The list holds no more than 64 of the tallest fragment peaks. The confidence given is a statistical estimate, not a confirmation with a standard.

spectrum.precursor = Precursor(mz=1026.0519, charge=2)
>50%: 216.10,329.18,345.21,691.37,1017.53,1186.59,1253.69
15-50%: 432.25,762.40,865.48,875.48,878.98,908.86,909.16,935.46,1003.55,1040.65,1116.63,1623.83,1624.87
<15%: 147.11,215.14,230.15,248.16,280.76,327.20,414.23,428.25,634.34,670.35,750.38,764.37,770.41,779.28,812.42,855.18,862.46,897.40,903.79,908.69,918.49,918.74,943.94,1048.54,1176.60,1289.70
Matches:
1. TNIVNQQHLQLAGTTSPTK (high)
Calculated monoisotopic mass: 2050.0807 Da | Mass error: +4.2 ppm | Bond coverage: 15 of 18 | Species: Dictyostelium discoideum
Annotated peaks: y1 147.11; y2 248.16; y3 345.21; y4 432.25; y6 634.34; y7 691.37; y8 762.40; y9 875.48; y10 1003.55; y11 1116.63; y12 1253.69; y15 1623.83; y15²⁺ 812.42; y17²⁺ 918.49; b2 216.10; b3 329.18; b4 428.25; b6 670.35; b8 935.46; b9 1048.54; b10 1176.60; b11 1289.70; y2-H2O 230.15; y3-H2O 327.20; y4-H2O 414.23; prec-NH3²⁺ 1017.53

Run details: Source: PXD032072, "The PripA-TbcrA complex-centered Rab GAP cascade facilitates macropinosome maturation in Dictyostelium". Organism of origin: Dictyostelium discoideum. Digested with trypsin. Instrument and fragmentation method: Q Exactive, HCD.